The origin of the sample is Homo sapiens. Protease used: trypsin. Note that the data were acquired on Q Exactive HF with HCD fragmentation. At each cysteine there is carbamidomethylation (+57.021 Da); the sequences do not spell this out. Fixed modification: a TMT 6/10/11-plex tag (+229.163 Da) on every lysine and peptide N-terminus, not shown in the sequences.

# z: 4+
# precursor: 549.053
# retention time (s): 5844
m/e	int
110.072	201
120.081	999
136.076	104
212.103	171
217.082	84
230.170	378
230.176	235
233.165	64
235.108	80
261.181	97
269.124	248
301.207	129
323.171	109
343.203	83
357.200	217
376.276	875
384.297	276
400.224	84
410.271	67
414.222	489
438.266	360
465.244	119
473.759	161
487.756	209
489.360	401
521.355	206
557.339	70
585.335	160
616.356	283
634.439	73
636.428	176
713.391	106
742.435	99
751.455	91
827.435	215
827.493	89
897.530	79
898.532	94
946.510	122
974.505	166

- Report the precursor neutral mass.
  The value is 2192.183 Da, the product of (m/z − 1.00728) and 4.

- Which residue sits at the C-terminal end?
  Lysine, K.

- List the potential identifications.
  #1 AHFQNFPNGVTDFIK (very strong, 99%)

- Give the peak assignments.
  120.08 [imm F]; 376.28 [y1]; 414.22 [b5++]; 489.36 [y2]; 230.17 [cleaved tag]; 438.27 [b2]; 269.12 [internal PNG]; 357.20 [b4++]; 827.44 [b5]; 487.76 [b6++]; 110.07 [imm H]; 636.43 [y3]; 212.10 [internal PN]; 974.51 [b6]; 585.34 [b3]; 301.21 [b1]; 946.51 [a6]; 713.39 [b4]; 751.46 [y4]; 217.08 [internal TD]; 557.34 [a3]; 410.27 [a2]

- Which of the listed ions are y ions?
  y1, y2, y3 and y4.

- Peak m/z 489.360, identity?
  Ion y2 is the peak at m/z 489.360: the last 2 residues (IK), charge 1+.

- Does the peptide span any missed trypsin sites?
  Count: 0.